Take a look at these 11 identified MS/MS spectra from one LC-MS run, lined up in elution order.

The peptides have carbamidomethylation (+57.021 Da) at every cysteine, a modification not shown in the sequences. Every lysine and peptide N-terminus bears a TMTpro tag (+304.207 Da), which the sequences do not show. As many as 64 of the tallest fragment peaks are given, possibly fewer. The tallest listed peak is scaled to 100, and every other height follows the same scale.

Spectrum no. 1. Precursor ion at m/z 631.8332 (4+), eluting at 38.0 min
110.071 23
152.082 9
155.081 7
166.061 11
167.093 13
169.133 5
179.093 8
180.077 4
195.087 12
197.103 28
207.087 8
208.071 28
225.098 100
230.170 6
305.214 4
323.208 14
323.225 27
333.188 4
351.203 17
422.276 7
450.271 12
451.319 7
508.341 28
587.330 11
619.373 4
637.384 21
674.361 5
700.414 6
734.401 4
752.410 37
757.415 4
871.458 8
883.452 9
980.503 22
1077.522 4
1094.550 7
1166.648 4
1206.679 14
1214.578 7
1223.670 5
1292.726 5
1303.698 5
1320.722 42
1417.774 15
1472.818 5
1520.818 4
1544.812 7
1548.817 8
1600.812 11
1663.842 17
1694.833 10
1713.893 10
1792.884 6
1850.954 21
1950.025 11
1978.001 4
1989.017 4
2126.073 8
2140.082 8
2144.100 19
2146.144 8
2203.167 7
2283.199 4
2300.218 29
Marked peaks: 752.410 (y4) | 508.341 (y2) | 110.071 (H immonium) | 980.503 (y6) | 637.384 (y3) | 351.203 (int(PGPV)) | 450.271 (int(PGPVV)) | 587.330 (int(PGPVVH)) | 883.452 (y5) | 451.319 (y1) | 1094.550 (y7) | 1544.812 (b12) | 734.401 (y4-H2O) | 305.214 (whole tag) | 1978.001 (y16-H2O) | 333.188 (b4-H2O^2) | 1077.522 (y7-NH3) | 619.373 (y3-H2O)
Likeliest peptide: SHPGPVVHISDNPMDEGK (prob. 0.90)
Monoisotopic mass: 2523.3037 Da; Bonds covered: 7 of 17

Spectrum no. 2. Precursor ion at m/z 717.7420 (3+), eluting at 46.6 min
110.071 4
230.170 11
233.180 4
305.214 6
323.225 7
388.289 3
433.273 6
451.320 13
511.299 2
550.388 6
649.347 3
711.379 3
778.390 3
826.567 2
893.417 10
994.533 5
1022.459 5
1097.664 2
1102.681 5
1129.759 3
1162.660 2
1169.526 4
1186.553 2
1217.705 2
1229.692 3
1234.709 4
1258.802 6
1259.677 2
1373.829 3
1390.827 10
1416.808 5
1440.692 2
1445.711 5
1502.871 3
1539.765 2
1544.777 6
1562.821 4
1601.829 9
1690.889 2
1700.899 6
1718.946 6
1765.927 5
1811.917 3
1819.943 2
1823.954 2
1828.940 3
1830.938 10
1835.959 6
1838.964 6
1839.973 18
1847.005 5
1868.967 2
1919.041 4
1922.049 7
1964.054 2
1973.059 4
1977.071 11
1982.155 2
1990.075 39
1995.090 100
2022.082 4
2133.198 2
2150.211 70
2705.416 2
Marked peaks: 451.320 (y1) | 893.417 (b5) | 1601.829 (b8) | 305.214 (whole tag) | 1700.899 (b9) | 1718.946 (y9) | 433.273 (b1) | 550.388 (y2) | 1258.802 (y5) | 1022.459 (b6) | 1169.526 (b7) | 1129.759 (y4) | 1502.871 (y7) | 649.347 (b3) | 1373.829 (y6) | 778.390 (b4)
Likeliest peptide: QSEEDEFKVK (prob. 0.99)
Monoisotopic mass: 2150.2041 Da; Bonds covered: 8 of 9

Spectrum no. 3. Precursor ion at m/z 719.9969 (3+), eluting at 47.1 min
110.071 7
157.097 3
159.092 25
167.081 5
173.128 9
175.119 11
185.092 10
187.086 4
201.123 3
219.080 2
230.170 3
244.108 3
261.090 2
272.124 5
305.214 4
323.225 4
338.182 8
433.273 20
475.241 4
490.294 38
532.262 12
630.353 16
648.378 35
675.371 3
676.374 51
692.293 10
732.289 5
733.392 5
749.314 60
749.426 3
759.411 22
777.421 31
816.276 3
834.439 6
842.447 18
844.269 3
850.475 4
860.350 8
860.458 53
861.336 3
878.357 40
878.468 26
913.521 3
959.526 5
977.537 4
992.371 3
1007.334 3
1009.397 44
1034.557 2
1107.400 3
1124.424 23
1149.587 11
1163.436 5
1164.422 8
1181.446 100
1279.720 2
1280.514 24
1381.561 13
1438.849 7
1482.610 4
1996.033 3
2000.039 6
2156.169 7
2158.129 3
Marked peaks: 1181.446 (y10) | 749.314 (y6) | 860.458 (b5-H2O) | 676.374 (b3) | 1009.397 (y8) | 878.357 (y7) | 490.294 (b2) | 648.378 (a3) | 777.421 (b4) | 878.468 (b5) | 159.092 (W immonium) | 1280.514 (y11) | 1124.424 (y9) | 759.411 (b4-H2O) | 433.273 (b1) | 1381.561 (y12) | 532.262 (y4) | 1149.587 (b8) | 175.119 (y1) | 692.293 (y5) | 173.128 (int(TV-CO)) | 338.182 (y2) | 860.350 (y7-H2O) | 1164.422 (y10-NH3) | 110.071 (H immonium) | 1163.436 (y10-H2O) | 732.289 (y6-NH3) | 959.526 (b6-H2O) | 272.124 (int(VGD)) | 475.241 (y3) | 1482.610 (y13) | 977.537 (b6) | 305.214 (whole tag) | 850.475 (a5) | 749.426 (a4) | 244.108 (int(GW)) | 1107.400 (y9-NH3) | 201.123 (int(TV)) | 861.336 (y7-NH3) | 992.371 (y8-NH3) | 157.097 (int(VG)) | 1034.557 (b7) | 261.090 (int(ME))
Likeliest peptide: QGWTTVGDMEGCGHYR (prob. 0.99)
Monoisotopic mass: 2156.9692 Da; Bonds covered: 15 of 15

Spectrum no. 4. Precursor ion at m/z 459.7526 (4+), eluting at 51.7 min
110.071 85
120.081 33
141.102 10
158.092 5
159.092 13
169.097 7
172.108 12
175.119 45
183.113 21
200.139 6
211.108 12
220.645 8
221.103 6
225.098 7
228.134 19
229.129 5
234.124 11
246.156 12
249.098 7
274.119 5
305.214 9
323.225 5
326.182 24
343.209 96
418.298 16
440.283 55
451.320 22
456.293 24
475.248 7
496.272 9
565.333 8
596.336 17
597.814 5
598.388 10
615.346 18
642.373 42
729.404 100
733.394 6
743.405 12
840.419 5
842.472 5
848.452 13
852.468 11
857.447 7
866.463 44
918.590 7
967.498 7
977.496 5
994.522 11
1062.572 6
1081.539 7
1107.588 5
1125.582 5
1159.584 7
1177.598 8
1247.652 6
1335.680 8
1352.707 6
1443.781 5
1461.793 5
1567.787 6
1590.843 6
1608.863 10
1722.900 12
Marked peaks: 729.404 (y6) | 343.209 (y3) | 110.071 (H immonium) | 175.119 (y1) | 866.463 (y7) | 642.373 (y5) | 120.081 (F immonium) | 326.182 (y3-NH3) | 456.293 (y4) | 418.298 (b1) | 848.452 (y7-H2O) | 159.092 (W immonium) | 172.108 (y3^2) | 246.156 (y2) | 994.522 (y8) | 141.102 (int(PA-CO)) | 305.214 (whole tag) | 1177.598 (b7-NH3) | 225.098 (int(HS)) | 169.097 (int(PA)) | 1590.843 (b10) | 1107.588 (b6) | 158.092 (y1-NH3) | 842.472 (b4) | 977.496 (y8-NH3) | 274.119 (int(SW)) | 597.814 (b7^2) | 229.129 (y2-NH3)
Likeliest peptide: LNFYQHSWLPAR (prob. 0.99)
Monoisotopic mass: 1834.9803 Da; Bonds covered: 9 of 11

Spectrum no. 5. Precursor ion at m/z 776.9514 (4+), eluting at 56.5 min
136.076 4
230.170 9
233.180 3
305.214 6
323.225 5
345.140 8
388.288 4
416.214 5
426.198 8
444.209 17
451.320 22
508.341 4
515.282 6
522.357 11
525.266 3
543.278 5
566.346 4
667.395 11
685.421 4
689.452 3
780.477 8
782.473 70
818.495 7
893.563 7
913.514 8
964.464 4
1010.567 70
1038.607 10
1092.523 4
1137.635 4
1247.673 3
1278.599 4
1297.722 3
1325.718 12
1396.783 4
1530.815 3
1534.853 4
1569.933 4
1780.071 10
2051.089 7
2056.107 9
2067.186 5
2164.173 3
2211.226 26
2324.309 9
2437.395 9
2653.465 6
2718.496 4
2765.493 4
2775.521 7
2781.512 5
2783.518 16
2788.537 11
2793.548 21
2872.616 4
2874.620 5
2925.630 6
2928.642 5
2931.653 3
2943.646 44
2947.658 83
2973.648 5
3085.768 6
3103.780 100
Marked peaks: 451.320 (y1) | 1325.718 (b7) | 667.395 (y3) | 1780.071 (y10) | 1038.607 (b4) | 780.477 (y4) | 893.563 (y5) | 305.214 (whole tag) | 2067.186 (y13) | 566.346 (y2) | 1137.635 (y7) | 1569.933 (y8) | 1297.722 (a7)
Likeliest peptide: GKEDEGTPIKEDIITDK (prob. 0.90)
Monoisotopic mass: 3103.7759 Da; Bonds covered: 9 of 16

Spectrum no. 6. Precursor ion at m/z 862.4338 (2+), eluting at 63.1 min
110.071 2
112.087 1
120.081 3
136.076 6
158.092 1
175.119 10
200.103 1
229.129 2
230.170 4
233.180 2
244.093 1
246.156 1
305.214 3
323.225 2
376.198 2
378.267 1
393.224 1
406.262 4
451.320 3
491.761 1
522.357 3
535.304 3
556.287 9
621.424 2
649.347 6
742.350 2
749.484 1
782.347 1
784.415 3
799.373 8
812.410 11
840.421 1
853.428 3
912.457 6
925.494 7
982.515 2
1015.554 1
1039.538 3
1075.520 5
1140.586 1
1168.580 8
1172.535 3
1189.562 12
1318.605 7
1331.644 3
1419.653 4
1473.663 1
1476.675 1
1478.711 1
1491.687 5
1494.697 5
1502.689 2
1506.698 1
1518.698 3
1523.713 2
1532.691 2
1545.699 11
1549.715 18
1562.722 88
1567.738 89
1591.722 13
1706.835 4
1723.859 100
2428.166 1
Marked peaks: 1723.859 (p) | 1189.562 (y10) | 812.410 (b4) | 175.119 (y1) | 556.287 (y4) | 1168.580 (b8) | 799.373 (y7) | 925.494 (b5) | 1318.605 (y11) | 136.076 (Y immonium) | 649.347 (b3) | 912.457 (y8) | 1075.520 (y9) | 406.262 (b1) | 1039.538 (b7) | 535.304 (b2) | 120.081 (F immonium) | 853.428 (p-H2O^2) | 784.415 (a4) | 305.214 (whole tag) | 1331.644 (b9) | 1172.535 (y10-NH3) | 982.515 (b6) | 742.350 (y6) | 376.198 (y3-NH3) | 229.129 (y2-NH3) | 393.224 (y3) | 158.092 (y1-NH3) | 244.093 (int(GGE)) | 1478.711 (b10) | 378.267 (a1) | 1140.586 (a8) | 246.156 (y2) | 782.347 (y7-NH3) | 112.087 (R-NH3 immonium)
Likeliest peptide: TENYLGGEYFAR (prob. 0.99)
Monoisotopic mass: 1722.8538 Da; Bonds covered: 11 of 11

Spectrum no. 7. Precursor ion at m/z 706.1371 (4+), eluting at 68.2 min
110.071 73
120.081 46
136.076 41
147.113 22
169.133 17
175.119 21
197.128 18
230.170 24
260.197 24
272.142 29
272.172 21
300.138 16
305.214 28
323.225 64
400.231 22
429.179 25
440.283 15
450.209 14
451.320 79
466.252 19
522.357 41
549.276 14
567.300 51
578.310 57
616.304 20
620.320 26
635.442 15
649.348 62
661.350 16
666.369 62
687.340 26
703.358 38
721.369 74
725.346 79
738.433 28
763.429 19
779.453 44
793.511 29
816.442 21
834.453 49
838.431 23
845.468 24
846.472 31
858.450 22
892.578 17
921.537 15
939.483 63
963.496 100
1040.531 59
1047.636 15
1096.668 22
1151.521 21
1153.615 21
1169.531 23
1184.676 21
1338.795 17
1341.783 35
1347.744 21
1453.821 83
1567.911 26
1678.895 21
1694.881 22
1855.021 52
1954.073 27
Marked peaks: 451.320 (y1) | 725.346 (b4) | 110.071 (H immonium) | 578.310 (b3) | 522.357 (y2) | 1341.783 (y10) | 793.511 (y5) | 305.214 (whole tag) | 838.431 (b5) | 1169.531 (b8) | 1151.521 (b8-H2O) | 892.578 (y6) | 661.350 (b4-CH4SO) | 635.442 (y3) | 450.209 (int(PSHQ)) | 549.276 (int(PSHQV))
Likeliest peptide: DSAM(+15.99)IDDTVVIPSHQVSALAK (prob. 0.99)
Monoisotopic mass: 2820.5188 Da; Bonds covered: 10 of 20

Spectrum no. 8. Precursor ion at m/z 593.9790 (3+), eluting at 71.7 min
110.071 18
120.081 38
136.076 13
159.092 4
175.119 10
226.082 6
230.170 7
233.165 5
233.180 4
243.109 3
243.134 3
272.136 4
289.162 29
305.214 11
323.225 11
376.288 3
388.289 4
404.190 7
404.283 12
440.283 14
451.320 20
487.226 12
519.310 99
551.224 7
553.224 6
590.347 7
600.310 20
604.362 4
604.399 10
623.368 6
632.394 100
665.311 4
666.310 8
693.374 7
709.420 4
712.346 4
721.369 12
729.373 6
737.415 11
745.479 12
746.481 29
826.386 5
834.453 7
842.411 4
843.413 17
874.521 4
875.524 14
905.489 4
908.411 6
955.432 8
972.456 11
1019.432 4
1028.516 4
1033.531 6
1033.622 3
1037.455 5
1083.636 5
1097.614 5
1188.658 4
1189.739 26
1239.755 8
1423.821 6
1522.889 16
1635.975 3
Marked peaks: 632.394 (b3) | 519.310 (b2) | 289.162 (y2) | 600.310 (y5-CH4SO) | 487.226 (y4-CH4SO) | 404.283 (b1) | 745.479 (b4) | 305.214 (whole tag) | 175.119 (y1) | 604.399 (a3) | 551.224 (y4) | 404.190 (y3) | 842.411 (y7-CH4SO) | 874.521 (b5) | 272.136 (y2-NH3) | 376.288 (a1)
Likeliest peptide: VDILENQLM(+15.99)DNR (prob. 0.99)
Monoisotopic mass: 1778.9157 Da; Bonds covered: 9 of 11

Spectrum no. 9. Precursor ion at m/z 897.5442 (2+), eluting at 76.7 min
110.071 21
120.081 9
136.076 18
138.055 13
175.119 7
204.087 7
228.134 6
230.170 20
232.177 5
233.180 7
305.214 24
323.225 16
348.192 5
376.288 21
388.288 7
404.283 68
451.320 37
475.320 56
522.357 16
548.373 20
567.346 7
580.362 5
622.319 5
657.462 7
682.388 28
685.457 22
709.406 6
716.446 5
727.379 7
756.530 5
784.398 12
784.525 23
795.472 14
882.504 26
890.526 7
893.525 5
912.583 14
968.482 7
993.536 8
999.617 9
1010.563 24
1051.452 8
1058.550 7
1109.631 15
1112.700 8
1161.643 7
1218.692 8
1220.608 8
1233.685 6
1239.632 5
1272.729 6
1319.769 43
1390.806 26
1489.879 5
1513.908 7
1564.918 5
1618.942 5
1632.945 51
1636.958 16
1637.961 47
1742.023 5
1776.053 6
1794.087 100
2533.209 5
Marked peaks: 1794.087 (p) | 404.283 (b1) | 475.320 (b2) | 1319.769 (y9) | 451.320 (y1) | 682.388 (y3) | 1390.806 (y10) | 882.504 (y5) | 1010.563 (y6) | 305.214 (whole tag) | 784.525 (b5) | 685.457 (b4) | 376.288 (a1) | 522.357 (y2) | 1109.631 (y7) | 912.583 (b6) | 795.472 (y4) | 999.617 (b7) | 993.536 (y6-NH3) | 1112.700 (b8) | 657.462 (a4) | 1272.729 (b9) | 228.134 (int(VQ)) | 756.530 (a5)
Likeliest peptide: VAPLVQSLCAK (prob. 0.99)
Monoisotopic mass: 1793.0730 Da; Bonds covered: 9 of 10

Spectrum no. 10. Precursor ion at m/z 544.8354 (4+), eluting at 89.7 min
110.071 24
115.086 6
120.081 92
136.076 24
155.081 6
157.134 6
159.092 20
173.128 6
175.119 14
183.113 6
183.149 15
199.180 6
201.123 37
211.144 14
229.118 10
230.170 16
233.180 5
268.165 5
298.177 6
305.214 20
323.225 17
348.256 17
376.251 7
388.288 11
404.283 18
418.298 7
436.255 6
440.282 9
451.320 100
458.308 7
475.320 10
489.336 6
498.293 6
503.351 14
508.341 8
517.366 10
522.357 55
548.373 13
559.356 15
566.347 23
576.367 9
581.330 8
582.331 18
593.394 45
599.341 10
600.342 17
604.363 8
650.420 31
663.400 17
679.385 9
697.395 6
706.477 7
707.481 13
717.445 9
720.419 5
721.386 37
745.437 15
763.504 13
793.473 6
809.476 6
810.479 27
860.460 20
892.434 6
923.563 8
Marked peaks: 451.320 (y1) | 305.214 (whole tag) | 548.373 (a3) | 475.320 (b2) | 576.367 (b3) | 508.341 (y2)
Likeliest peptide: GLTPTGTLPLGVLSGGK (prob. 0.90)
Monoisotopic mass: 2175.3124 Da; Bonds covered: 4 of 16
Likely interfering peptide: VVFIFGPDK (3+), giving 503.351 (b2) | 566.347 (y2) | 650.420 (b3) | 663.400 (y3) | 720.419 (y4) | 763.504 (b4)

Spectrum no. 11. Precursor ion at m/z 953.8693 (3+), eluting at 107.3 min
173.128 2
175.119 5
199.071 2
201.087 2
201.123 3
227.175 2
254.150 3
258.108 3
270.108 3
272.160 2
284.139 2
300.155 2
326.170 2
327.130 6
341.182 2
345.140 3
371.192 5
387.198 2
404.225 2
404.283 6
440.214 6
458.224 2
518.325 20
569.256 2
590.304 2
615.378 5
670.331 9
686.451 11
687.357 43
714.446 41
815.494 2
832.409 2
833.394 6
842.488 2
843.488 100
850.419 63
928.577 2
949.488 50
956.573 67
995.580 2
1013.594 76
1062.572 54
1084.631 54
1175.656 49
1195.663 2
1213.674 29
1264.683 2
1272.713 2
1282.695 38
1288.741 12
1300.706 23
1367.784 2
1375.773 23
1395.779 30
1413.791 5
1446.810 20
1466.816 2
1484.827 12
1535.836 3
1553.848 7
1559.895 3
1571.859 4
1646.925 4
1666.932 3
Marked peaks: 843.488 (b5) | 1013.594 (b7) | 956.573 (b6) | 850.419 (y6) | 1062.572 (y8) | 1084.631 (b8) | 949.488 (y7) | 1175.656 (y9) | 687.357 (y5) | 714.446 (b4) | 1282.695 (b10-H2O) | 1395.779 (b11-H2O) | 1213.674 (b9) | 1375.773 (y11) | 1300.706 (b10) | 518.325 (b2) | 1446.810 (y12) | 1484.827 (b12) | 1288.741 (y10) | 686.451 (a4) | 670.331 (y5-NH3) | 1553.848 (b13-H2O) | 404.283 (b1) | 440.214 (int(NPVE)) | 833.394 (y6-NH3) | 615.378 (b3) | 1413.791 (b11) | 371.192 (int(EIGA)) | 175.119 (y1) | 1571.859 (b13) | 1646.925 (y14) | 1559.895 (y13) | 258.108 (int(GAE)) | 254.150 (int(SLA-H2O)) | 1666.932 (b14-H2O) | 201.123 (int(SL)) | 345.140 (int(GAES)) | 1272.713 (a10) | 928.577 (a6) | 1466.816 (b12-H2O) | 201.087 (int(AE)) | 404.225 (y3) | 284.139 (int(PW)) | 387.198 (y3-NH3) | 1195.663 (b9-H2O) | 995.580 (b7-H2O) | 590.304 (y4) | 832.409 (y6-H2O) | 300.155 (int(EIG)) | 227.175 (int(LL)) | 326.170 (int(PVE)) | 272.160 (int(SLA)) | 815.494 (a5) | 173.128 (int(SL-CO))
Likeliest peptide: VNPVEIGAESLASLLIVYPWTQR (prob. 0.99)
Monoisotopic mass: 2858.5867 Da; Bonds covered: 21 of 22

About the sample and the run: Taxonomy: Rattus norvegicus. Sample details: material: hippocampus; time: young adult (8 weeks old at start); tmt mix: ethanol gavage and water gavage rats; fraction: 21. Peptides were produced with trypsin as the protease. Tandem mass spectra were obtained on Q Exactive HF.